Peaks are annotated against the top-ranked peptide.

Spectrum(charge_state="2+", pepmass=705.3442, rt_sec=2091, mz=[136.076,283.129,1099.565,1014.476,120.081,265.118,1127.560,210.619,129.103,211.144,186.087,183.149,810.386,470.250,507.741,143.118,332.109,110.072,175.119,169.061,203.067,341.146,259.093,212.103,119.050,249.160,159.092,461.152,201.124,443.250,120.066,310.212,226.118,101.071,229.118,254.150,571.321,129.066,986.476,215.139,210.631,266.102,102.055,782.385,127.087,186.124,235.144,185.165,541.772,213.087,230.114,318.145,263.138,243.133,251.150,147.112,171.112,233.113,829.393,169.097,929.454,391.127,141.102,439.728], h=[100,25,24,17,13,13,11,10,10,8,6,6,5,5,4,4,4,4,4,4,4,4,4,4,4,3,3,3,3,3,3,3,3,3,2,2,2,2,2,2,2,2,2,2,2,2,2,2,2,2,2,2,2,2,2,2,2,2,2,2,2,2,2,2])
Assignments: 101.071 imm(Q); 102.055 y1-H2O; 120.066 y1; 120.081 imm(F); 129.066 int(AG); 136.076 imm(Y); 143.118 int(GI-CO); 169.061 b2-NH3; 171.112 int(GI); 186.087 b2; 212.103 int(PN); 265.118 y2-H2O; 283.129 y2; 341.146 int(PNE); 470.250 b5; 507.741 b10²⁺; 810.386 b8; 986.476 a10; 1014.476 b10; 1099.565 a11; 1127.560 b11
Ranked matches:
1. GQAGRPNEFGIYT (confidence 99%)
PTMs: none | Elemental formula: C62H92N18O20 | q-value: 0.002 | Observed mass: 1408.674 Da | Peptide ends: one end was not made by the enzyme | Stretches of unproven order: G1-Q2, A3-R5, P6-E8, F9-G10

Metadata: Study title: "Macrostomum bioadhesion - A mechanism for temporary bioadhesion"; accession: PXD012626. The biological material was derived from Macrostomum lignano. Sample conditions: strain: DV1. Proteolysis was carried out with trypsin. Instrument and fragmentation method: Q Exactive, HCD.